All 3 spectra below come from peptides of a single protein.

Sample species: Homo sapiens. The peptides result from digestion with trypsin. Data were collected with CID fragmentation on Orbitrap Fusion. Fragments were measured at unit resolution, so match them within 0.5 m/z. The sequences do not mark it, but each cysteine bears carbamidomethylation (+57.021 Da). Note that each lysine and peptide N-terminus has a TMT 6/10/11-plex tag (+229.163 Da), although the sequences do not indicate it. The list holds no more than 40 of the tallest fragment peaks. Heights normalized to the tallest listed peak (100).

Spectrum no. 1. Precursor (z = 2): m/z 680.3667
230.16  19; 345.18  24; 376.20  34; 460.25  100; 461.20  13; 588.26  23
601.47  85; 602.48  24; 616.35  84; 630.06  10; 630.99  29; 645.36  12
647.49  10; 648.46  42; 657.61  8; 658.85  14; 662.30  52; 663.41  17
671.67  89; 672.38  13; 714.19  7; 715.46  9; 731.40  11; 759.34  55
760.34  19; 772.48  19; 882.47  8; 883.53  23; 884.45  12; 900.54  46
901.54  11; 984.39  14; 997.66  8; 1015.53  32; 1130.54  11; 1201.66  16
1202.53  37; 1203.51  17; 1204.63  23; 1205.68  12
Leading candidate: DDQGNPQK (confidence 99%)
Fragment ions: b1 = 345.18; y1 = 376.20; b2 = 460.25; b2 13C = 461.20; b3 = 588.26; y3 = 601.47; y3 13C = 602.48; b4 = 645.36; p-H2O++ = 671.67; y4 = 715.46; b5 = 759.34; b5 13C = 760.34; y5 = 772.48; y6-H2O = 882.47; y6-NH3 = 883.53; y6-NH3 13C = 884.45; y6 = 900.54; y6 13C = 901.54; b7 = 984.39; y7-H2O = 997.66; y7 = 1015.53

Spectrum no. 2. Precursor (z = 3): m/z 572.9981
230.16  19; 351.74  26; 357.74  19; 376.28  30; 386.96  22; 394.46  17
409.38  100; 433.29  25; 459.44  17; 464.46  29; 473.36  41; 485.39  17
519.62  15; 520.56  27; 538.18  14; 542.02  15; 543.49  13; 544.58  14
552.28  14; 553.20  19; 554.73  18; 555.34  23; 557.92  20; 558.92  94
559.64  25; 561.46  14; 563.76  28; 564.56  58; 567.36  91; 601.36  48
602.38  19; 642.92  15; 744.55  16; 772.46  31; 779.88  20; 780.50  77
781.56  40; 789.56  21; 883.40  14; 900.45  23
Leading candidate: KDDQGNPQK (confidence 98%)
Fragment ions: b2++ = 351.74; y1 = 376.28; y5++ = 386.96; b3++ = 409.38; b4-H2O++ = 464.46; b4++ = 473.36; b6++ = 558.92; p-H2O+++ = 567.36; y3 = 601.36; y3 13C = 602.38; y5 = 772.46; a3 = 789.56; y6 = 900.45

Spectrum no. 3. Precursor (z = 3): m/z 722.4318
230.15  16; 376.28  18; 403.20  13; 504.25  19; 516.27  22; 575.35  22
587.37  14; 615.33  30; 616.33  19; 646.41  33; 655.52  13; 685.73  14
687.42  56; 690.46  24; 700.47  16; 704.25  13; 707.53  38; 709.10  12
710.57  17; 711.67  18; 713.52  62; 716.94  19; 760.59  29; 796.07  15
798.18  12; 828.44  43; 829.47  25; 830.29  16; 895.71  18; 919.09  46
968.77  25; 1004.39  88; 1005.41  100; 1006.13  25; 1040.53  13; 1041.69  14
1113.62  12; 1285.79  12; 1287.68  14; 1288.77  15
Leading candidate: VIERPPLTQQQAAQK (confidence 99%)
Fragment ions: y1 = 376.28; y2 = 504.25; y7++ = 516.27; y3 = 575.35; y4 = 646.41; b10-H2O++ = 687.42; b11++ = 760.59; b12++ = 796.07; y12++ = 798.18; b14++ = 895.71; y14++ = 919.09; y8-H2O = 1113.62

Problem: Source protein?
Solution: Nucleolar protein 8 (NOL8, Q76FK4).

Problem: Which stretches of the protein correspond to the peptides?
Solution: KDDQGNPQK (43-51), DDQGNPQK (44-51), VIERPPLTQQQAAQK (242-256).

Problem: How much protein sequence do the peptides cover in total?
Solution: 2% of the protein: 24 of 1167 residues.